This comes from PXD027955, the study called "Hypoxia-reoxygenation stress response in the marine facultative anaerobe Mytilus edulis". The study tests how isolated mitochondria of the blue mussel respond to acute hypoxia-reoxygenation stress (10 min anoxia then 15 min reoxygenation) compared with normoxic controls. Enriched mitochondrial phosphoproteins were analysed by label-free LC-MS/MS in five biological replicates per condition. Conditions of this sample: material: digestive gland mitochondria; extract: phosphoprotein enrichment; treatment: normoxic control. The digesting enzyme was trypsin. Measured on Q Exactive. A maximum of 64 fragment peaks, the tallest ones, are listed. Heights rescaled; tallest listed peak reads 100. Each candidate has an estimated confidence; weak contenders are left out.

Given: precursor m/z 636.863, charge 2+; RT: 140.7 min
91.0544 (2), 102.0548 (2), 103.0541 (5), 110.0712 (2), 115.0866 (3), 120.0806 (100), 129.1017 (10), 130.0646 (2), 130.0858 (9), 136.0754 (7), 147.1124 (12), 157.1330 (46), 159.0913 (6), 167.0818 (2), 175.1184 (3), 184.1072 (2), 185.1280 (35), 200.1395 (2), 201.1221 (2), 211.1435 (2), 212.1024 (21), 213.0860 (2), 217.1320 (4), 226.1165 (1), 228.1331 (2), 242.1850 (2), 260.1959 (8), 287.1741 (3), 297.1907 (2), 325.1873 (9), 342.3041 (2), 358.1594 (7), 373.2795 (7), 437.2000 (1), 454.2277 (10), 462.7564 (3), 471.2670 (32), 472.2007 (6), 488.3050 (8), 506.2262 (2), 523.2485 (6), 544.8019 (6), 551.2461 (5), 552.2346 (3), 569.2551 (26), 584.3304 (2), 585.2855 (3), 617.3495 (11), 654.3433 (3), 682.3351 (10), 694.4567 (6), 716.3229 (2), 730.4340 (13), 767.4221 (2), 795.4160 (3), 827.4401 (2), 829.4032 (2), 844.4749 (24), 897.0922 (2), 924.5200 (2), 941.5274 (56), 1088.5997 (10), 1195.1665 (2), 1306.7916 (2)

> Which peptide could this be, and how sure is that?
ALFPNIEDILK (prob. 99%)

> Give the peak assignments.
102.0548 imm(E)
120.0806 imm(F)
129.1017 y1-H2O
130.0858 y1-NH3
147.1124 y1
157.1330 a2
184.1072 int(PN-CO)
185.1280 b2
200.1395 int(NI-CO)
212.1024 int(PN)
228.1331 int(NI)
242.1850 y2-H2O
260.1959 y2
325.1873 int(PNI)
358.1594 int(IED)
373.2795 y3
454.2277 int(PNIE)
462.7564 y8-NH3 2+
471.2670 y8 2+
472.2007 int(NIED)
488.3050 y4
544.8019 y9 2+
569.2551 int(PNIED)
617.3495 y5
682.3351 int(PNIEDI)
730.4340 y6
844.4749 y7
941.5274 y8
1088.5997 y9

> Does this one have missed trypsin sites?
It has none.

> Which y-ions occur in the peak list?
y1, y2, y3, y4, y5, y6, y7, y8 and y9.